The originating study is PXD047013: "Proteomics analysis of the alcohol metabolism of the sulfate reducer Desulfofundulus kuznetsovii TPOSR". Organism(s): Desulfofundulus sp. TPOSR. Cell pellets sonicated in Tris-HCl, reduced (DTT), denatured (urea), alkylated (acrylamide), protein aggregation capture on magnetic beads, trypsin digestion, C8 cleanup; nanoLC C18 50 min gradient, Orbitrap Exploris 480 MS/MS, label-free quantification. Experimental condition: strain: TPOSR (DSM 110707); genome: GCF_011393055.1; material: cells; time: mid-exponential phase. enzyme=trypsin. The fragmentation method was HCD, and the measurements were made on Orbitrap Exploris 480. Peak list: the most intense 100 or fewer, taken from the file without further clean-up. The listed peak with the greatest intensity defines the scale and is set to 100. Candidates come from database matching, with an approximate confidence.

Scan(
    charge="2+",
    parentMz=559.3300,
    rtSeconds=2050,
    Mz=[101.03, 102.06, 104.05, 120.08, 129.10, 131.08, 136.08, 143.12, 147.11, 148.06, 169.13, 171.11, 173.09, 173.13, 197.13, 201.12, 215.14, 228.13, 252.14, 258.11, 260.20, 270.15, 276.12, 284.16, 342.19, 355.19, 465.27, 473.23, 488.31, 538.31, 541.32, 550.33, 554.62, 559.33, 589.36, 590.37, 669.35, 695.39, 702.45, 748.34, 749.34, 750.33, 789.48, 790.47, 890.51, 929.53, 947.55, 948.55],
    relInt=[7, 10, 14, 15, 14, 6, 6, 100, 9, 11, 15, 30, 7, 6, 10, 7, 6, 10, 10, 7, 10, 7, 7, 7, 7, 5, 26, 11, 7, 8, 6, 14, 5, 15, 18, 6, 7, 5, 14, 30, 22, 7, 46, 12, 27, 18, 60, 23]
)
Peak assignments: 147.11 y1+; 260.20 y2+; 488.31 y4+; 589.36 y5+; 702.45 y6+; 789.48 y7+; 890.51 y8+; 947.55 y9+; 171.11 b2+; 228.13 b3+; 129.10 y1-H2O+; 929.53 y9-H2O+; 465.27 y9-H2O++; 143.12 a2+; 550.33 precursor-H2O++; 173.13 int SI-CO; 197.13 int IT-H2O; 201.12 int SI; 215.14 int IT; 590.37 y5+ isotope; 948.55 y9+ isotope
Top candidate: GLGTSITDILK
Certainty: very high
Elemental formula: C49H88N12O17
Mass error: +5.7 ppm
Bonds covered: 8 of 10
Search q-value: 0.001
Protein match: Ribonuclease G (SAMN02745219_01481, A0A1M6FIM5)
Location: 86-96
Observed mass: 1116.645 Da
Residues whose order the peaks leave open: G1-L2, D8-I9